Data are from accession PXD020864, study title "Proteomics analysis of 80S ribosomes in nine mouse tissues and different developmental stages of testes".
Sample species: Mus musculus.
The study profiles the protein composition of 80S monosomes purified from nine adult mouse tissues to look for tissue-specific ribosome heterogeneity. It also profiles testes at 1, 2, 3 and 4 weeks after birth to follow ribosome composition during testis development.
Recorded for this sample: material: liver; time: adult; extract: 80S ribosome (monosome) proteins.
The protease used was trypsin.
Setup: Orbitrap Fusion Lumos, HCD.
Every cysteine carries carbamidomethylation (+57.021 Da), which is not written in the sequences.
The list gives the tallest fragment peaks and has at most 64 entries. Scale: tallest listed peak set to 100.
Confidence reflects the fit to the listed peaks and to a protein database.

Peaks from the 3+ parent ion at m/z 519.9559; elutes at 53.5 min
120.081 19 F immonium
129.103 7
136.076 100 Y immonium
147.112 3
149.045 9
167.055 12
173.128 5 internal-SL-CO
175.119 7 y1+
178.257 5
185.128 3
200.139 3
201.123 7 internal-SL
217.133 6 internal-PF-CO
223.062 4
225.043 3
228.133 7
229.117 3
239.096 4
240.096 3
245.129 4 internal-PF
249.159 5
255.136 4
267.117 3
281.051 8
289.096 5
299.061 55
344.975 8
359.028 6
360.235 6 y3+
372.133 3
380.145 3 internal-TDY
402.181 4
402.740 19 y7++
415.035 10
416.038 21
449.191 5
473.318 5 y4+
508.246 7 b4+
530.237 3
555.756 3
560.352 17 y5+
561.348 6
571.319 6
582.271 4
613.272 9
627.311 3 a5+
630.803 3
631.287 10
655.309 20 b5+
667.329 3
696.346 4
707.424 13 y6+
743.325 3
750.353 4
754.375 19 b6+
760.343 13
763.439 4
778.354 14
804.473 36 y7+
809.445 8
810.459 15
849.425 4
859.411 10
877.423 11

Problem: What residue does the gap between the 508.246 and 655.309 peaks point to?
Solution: A difference of 147.063 is observed; it matches phenylalanine (F), residue mass 147.068.

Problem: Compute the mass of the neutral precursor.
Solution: By the relation M = (m/z − 1.00728) × 3, M is 1556.846 Da.

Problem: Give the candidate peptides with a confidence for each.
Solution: {"KTDYFVPFSLGKR": "90%"}